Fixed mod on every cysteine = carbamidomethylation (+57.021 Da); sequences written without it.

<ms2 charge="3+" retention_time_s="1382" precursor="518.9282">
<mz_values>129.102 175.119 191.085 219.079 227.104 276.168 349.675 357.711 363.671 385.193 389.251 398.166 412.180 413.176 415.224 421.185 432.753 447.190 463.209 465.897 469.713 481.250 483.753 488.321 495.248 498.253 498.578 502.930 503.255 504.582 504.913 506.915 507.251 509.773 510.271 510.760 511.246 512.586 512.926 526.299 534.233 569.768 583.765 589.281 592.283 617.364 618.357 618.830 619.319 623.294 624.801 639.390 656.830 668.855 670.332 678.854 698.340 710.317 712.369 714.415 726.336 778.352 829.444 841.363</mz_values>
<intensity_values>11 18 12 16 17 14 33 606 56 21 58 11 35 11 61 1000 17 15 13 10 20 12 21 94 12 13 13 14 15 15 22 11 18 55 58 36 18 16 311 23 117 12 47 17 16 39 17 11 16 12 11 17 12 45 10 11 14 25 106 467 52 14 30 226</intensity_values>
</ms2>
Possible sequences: {"MSVRDHDPEVLTR": "99%"}
Modifications: none
Molecular formula: C64H107N21O22S
Calculated mass: 1553.7620 Da
Explained intensity: 84%
Backbone bonds with an ion: 11 of 12
Observed mass: 1553.763 Da
Order not fixed by the main ion series: R4-D5
Peaks accounted for: 175.119 y1+, 276.168 y2+, 389.251 y3+, 488.321 y4+, 617.364 y5+, 714.415 y6+, 357.711 y6++, 829.444 y7+, 415.224 y7++, 483.753 y8++, 619.319 y10++, 668.855 y11++, 712.369 y12++, 219.079 b2+, 589.281 b5+, 726.336 b6+, 363.671 b6++, 841.363 b7+, 421.185 b7++, 469.713 b8++, 534.233 b9++, 583.765 b10++, 412.180 b7-H2O++, 191.085 a2+, 698.340 a6+, 512.926 precursor-H2O+++, 227.104 PE internal

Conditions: Sample details: run type: standard. Fragmentation was done with HCD. The peptides are synthetic standards.